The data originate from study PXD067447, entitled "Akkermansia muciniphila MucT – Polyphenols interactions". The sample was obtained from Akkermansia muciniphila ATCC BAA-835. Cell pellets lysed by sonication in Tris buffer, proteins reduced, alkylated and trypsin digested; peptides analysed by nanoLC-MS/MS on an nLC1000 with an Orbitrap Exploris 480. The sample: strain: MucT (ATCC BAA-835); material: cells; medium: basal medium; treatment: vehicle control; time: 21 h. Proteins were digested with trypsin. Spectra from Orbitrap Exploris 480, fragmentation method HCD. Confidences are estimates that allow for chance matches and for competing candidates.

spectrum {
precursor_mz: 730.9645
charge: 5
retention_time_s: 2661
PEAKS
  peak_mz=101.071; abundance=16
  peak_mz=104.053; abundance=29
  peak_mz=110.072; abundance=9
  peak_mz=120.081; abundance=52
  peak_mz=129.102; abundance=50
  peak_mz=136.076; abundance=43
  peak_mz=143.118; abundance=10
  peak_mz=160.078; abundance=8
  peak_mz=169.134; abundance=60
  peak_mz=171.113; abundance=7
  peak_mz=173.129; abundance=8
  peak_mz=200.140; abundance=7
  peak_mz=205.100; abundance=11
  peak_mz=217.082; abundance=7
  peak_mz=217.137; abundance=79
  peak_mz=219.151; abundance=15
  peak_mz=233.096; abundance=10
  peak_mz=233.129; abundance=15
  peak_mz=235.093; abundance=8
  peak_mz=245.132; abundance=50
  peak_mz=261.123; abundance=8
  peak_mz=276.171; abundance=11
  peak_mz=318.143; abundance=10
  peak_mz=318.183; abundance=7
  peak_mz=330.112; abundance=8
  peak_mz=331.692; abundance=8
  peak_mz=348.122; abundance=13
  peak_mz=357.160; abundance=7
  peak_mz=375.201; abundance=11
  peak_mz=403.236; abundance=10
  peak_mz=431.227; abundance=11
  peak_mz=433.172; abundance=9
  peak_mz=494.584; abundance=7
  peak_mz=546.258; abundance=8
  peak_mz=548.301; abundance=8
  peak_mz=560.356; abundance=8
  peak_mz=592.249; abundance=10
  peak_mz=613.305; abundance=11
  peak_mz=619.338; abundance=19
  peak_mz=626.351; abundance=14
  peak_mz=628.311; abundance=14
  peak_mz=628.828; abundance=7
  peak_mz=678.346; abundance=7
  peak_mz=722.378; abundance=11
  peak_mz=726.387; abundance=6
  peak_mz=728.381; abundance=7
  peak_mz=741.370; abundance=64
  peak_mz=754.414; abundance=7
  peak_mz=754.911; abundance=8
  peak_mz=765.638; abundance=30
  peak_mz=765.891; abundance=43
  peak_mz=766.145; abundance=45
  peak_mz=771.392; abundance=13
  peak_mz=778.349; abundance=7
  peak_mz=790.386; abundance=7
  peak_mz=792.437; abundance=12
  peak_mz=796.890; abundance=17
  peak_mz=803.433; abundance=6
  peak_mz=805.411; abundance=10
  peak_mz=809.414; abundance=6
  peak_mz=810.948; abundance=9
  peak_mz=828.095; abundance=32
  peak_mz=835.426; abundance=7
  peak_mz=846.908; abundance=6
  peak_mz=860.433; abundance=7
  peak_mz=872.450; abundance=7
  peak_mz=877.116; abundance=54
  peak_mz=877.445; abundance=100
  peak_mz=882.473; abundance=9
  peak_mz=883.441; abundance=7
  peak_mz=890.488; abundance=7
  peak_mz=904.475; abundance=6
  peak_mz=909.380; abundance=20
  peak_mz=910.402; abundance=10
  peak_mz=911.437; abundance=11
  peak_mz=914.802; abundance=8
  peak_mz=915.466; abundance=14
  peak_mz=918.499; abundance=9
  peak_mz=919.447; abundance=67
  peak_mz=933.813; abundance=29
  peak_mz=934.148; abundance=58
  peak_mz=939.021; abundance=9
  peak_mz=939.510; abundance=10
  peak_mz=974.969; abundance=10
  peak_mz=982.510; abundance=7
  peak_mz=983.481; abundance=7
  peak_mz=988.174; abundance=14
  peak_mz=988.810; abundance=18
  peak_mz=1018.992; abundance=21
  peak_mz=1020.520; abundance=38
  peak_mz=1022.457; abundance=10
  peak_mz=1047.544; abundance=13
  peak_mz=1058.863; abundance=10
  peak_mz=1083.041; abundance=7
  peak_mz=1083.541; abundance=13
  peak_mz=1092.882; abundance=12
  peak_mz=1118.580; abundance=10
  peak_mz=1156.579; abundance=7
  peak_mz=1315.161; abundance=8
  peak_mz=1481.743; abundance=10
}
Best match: LMMTDPYGIFGIFKAQPMQPEHAEWLAAC(pam)RK
Probability: 70%
Ions assigned: y22^3+ isotope at 877.445 | a2 at 217.137 | y15^2+ at 919.447 | y12^2+ at 741.370 | y24^3+ isotope at 934.148 | y22^3+ at 877.116 | immonium F at 120.081 | b2 at 245.132 | y1-18 at 129.102 | immonium Y at 136.076 | y26^3+ at 1020.520 | y21^3+ at 828.095 | y24^3+ at 933.813 | immonium M at 104.053 | y17^2+ at 1018.992 | b8 at 909.380 | y5 at 619.338 | y13-17^2+ at 796.890 | immonium Q at 101.071 | int(PY-28) at 233.129 | y25^3+ at 988.174 | y10^2+ at 628.311 | y18^2+ isotope at 1083.541 | int(MTD) at 348.122 | y8 at 1047.544 | y19^3+ at 771.392 | int(GIFG) at 375.201 | int(PYGI) at 431.227 | y15^3+ at 613.305 | int(MT-28) at 205.100 | int(FK) at 276.171 | y9 at 1118.580 | b28^3+ at 1058.863 | y16-17^2+ at 974.969 | y13^2+ at 805.411 | int(MT) at 233.096 | y12 at 1481.743 | b5 at 592.249 | int(GI-28) at 143.118 | b9 at 1022.457 | immonium H at 110.072 | y7 at 918.499 | int(DPYG) at 433.172 | y23^3+ at 914.802 | int(MTD-18) at 330.112 | int(PY) at 261.123 | y4 at 548.301 | y22^2+ at 1315.161 | y19^2+ at 1156.579 | y18^2+ at 1083.041 | y16^2+ at 983.481 | int(QPM) at 357.160 | y12^3+ at 494.584 | int(GI) at 171.113 | int(GIF) at 318.183 | int(KA) at 200.140 | int(TD) at 217.082